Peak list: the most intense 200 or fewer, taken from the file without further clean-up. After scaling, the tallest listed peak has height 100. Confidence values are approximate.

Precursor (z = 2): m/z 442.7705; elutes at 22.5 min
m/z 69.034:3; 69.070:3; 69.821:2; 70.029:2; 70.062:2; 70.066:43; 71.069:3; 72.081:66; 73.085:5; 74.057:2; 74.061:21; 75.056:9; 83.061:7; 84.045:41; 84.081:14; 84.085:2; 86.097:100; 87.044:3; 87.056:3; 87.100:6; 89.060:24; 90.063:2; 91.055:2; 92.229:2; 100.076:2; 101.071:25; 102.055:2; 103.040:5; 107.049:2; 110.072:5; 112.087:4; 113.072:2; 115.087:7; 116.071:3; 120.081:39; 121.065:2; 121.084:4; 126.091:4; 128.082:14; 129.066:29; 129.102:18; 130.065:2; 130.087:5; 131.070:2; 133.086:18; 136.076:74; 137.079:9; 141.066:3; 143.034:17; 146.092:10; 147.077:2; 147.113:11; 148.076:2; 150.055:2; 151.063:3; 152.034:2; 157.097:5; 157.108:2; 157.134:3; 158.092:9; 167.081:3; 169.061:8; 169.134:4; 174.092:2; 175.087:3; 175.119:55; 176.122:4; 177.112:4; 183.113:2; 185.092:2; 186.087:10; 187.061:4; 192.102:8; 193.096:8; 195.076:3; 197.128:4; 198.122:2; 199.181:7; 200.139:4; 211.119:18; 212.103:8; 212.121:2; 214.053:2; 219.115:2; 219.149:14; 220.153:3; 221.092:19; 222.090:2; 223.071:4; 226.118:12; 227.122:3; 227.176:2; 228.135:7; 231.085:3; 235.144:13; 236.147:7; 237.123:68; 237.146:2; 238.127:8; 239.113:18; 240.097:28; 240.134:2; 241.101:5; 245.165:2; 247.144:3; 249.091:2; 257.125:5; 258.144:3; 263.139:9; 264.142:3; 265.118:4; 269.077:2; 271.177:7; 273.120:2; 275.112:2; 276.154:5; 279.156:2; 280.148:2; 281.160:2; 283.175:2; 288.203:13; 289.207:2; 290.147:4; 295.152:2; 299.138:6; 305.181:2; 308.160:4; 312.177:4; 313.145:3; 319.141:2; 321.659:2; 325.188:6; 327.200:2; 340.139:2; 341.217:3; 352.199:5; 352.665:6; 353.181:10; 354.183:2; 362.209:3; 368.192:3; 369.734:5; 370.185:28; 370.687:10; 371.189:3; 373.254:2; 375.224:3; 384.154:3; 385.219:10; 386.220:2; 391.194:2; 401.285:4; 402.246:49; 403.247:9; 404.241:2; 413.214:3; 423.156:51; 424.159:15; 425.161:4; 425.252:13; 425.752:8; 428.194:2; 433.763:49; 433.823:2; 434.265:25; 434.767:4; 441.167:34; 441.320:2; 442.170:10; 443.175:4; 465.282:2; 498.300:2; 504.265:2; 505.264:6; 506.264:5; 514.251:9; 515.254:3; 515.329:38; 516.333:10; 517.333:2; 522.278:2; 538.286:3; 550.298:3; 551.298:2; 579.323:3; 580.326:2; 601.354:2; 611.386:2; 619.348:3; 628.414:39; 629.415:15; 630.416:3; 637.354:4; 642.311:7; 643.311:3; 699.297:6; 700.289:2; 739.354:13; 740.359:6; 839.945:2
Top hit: QQLINLR (confidence 99%)
Formula: C38H69N13O11
Mass error: +2.8 ppm
Protein match: Tiggrin (Tig, Q9VMD9)
Protein positions: 1347-1353
Protein's organism: Drosophila melanogaster
Order not fixed by the main ion series: none
Identified fragments:
- 84.045: immonium Q-17
- 86.097: immonium L/I
- 87.056: immonium N
- 87.100: immonium L/I 13C
- 101.071: a1
- 112.087: immonium R-17
- 157.108: y1-18
- 158.092: y1-17
- 175.119: y1
- 176.122: y1 13C
- 239.113: b2-18
- 240.097: b2-17
- 241.101: b2-17 13C
- 257.125: b2
- 271.177: y2-17
- 288.203: y2
- 289.207: y2 13C
- 341.217: internal LIN
- 352.199: b3-18
- 353.181: b3-17
- 354.183: b3-17 13C
- 385.219: y3-17
- 386.220: y3-17 13C
- 402.246: y3
- 403.247: y3 13C
- 433.763: prec-18^2+
- 434.265: prec-18^2+ 13C
- 434.767: prec-18^2+ 13C2
- 465.282: b4-18
- 498.300: y4-17
- 515.329: y4
- 516.333: y4 13C
- 517.333: y4 13C2
- 579.323: b5-18
- 580.326: b5-18 13C
- 611.386: y5-17
- 628.414: y5
- 629.415: y5 13C
- 630.416: y5 13C2

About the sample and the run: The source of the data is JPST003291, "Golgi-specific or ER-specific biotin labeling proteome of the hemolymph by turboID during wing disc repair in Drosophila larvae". The biological source of the sample is Drosophila melanogaster. Recorded for this sample: material: larval hemolymph; genotype: fat body Mgat2-V5-TurboID (Golgi-targeted); treatment: wing disc ablation. Proteolytic enzyme: trypsin. Mass spectrometer Q Exactive, fragmentation HCD.